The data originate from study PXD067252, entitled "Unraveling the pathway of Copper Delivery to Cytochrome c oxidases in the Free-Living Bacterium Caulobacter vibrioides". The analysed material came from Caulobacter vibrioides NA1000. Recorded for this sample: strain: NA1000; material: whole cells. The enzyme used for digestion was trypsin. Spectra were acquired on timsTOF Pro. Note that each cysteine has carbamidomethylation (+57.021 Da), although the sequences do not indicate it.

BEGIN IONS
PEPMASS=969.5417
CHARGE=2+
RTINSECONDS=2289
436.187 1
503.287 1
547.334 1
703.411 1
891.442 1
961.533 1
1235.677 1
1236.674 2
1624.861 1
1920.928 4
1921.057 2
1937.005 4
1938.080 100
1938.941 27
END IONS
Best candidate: LSIGGFKPADDTHLLVVR (confidence 60%)
Observed mass: 1937.069 Da
Annotation:
703.411	b7+
1235.677	y11+
1236.674	y11+ isotope
1624.861	y15+
1938.080	p+